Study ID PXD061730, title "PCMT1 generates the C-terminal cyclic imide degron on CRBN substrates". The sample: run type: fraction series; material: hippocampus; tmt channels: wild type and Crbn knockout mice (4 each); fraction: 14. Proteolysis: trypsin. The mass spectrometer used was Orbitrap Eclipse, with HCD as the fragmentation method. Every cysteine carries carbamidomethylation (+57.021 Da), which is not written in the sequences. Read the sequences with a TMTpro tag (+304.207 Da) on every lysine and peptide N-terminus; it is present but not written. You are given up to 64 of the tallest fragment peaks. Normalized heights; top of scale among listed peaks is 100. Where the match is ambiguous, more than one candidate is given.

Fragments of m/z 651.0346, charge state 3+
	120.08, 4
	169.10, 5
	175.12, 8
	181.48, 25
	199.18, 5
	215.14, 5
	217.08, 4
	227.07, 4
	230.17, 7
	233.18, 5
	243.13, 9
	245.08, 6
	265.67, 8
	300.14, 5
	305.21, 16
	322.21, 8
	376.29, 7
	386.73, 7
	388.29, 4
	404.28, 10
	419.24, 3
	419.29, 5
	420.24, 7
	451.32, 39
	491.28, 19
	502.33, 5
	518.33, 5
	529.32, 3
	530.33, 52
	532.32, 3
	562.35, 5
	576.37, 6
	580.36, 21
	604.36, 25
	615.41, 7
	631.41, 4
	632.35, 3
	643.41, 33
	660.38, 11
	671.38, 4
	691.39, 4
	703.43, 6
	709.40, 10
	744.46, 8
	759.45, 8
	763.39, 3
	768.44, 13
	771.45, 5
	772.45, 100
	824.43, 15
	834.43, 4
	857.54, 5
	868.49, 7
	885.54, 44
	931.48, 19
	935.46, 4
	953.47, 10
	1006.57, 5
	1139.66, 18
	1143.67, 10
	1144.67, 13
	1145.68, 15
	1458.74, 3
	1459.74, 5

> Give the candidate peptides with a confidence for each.
PQLELIEDEEK
Estimated probability: 0.99
Also possible: none in contention

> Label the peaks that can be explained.
215.14 = int(LE-CO), 217.08 = int(ED-CO), 227.07 = int(ED-H2O), 243.13 = int(LE), 245.08 = int(ED), 305.21 = cleaved tag, 451.32 = y1, 502.33 = a2, 530.33 = b2, 562.35 = y2-H2O, 580.36 = y2, 615.41 = a3, 643.41 = b3, 691.39 = y3-H2O, 709.40 = y3, 744.46 = a4, 772.45 = b4, 824.43 = y4, 857.54 = a5, 885.54 = b5, 935.46 = y5-H2O, 953.47 = y5